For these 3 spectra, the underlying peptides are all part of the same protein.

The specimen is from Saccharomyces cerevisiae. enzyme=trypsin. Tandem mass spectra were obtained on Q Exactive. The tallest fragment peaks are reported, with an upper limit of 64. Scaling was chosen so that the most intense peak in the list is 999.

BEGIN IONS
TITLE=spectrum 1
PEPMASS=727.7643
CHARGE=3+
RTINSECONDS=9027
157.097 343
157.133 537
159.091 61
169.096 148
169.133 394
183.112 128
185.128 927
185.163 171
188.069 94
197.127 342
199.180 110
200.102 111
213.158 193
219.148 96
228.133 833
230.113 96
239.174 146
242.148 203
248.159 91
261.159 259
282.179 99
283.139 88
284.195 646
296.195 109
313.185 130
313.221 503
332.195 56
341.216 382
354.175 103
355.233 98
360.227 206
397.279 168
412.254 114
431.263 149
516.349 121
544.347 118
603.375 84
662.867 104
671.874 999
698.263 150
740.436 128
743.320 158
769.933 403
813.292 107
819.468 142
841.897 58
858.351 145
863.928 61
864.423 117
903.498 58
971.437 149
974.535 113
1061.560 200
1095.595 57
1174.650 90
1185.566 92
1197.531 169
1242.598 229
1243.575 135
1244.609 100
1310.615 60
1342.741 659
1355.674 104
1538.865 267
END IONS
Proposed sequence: ALVLFVPVPALSAYHKVQTK, 99%
Annotation: {"y2": 248.159, "y5": 603.375, "y6": 740.436, "y7": 903.498, "y8": 974.535, "y9": 1061.560, "y10": 1174.650, "y12": 1342.741, "y12 2+": 671.874, "y14": 1538.865, "y14 2+": 769.933, "y15 2+": 819.468, "b2": 185.128, "b3": 284.195, "b4": 397.279, "b5": 544.347, "y12-H2O 2+": 662.867, "a2": 157.133, "a5": 516.349, "int PA": 169.096, "int VP-CO": 169.133, "int LV-CO": 185.163, "int VP": 197.127, "int LV": 213.158, "int VQ": 228.133, "int QT": 230.113, "int LF": 261.159, "int PAL": 282.179, "int VPV": 296.195, "int VLF": 360.227}

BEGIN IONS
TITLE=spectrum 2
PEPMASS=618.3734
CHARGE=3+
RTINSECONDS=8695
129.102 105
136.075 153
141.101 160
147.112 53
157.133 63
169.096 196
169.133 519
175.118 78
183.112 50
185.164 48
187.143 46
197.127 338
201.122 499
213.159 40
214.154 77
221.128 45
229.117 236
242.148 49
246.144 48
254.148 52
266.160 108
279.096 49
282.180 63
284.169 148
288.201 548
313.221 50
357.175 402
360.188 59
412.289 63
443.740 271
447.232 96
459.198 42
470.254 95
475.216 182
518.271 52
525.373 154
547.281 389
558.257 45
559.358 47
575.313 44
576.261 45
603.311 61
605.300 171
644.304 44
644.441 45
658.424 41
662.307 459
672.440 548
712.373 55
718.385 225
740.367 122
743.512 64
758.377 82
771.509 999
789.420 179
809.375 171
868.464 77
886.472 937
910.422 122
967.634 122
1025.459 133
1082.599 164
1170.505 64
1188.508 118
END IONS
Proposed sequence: KALVLFVPVPALSAYHK, 99%
Annotation: {"y1": 147.112, "y2": 284.169, "y3": 447.232, "y4": 518.271, "y5": 605.300, "y6": 718.385, "y7": 789.420, "y8": 886.472, "y8 2+": 443.740, "y10": 1082.599, "b3": 313.221, "b4": 412.289, "b5": 525.373, "b6": 672.440, "b7": 771.509, "b9": 967.634, "y1-H2O": 129.102, "y2-H2O": 266.160, "y8-H2O": 868.464, "b2-NH3": 183.112, "b11-H2O 2+": 559.358, "a6": 644.441, "a7": 743.512, "int PA-CO": 141.101, "int PA": 169.096, "int VP-CO": 169.133, "int LV-CO": 185.164, "int VP": 197.127, "int LS": 201.122, "int LV": 213.159, "int PAL": 282.180, "int SAYH": 459.198, "int PALSAY": 603.311, "immonium Y": 136.075}

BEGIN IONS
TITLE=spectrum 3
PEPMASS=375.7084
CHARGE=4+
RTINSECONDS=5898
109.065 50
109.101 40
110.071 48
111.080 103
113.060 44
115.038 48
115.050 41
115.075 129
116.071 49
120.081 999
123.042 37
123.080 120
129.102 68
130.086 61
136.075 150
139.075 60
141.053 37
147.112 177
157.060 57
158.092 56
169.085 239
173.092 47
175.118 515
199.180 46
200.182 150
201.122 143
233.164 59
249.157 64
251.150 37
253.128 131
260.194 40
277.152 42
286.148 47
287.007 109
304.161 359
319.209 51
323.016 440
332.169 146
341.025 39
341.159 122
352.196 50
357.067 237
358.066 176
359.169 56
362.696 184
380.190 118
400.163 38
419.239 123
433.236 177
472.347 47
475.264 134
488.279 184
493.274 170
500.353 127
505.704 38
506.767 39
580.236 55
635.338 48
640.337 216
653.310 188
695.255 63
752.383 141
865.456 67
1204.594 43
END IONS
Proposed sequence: FPDRHVIFLAER, 99%
Annotation: {"y1": 175.118, "y2": 304.161, "y4": 488.279, "y5": 635.338, "y10 3+": 419.239, "b5": 653.310, "b6": 752.383, "b7": 865.456, "b7 2+": 433.236, "b8 2+": 506.767, "y1-NH3": 158.092, "y2-H2O": 286.148, "immonium H": 110.071, "immonium F": 120.081}

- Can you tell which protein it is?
  Small ribosomal subunit protein eS7B (RPS7B, P48164).

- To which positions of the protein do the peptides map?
  KALVLFVPVPALSAYHK (56-72), ALVLFVPVPALSAYHKVQTK (57-76), FPDRHVIFLAER (85-96).

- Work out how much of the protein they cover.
  33 of the 190 residues, or 17%.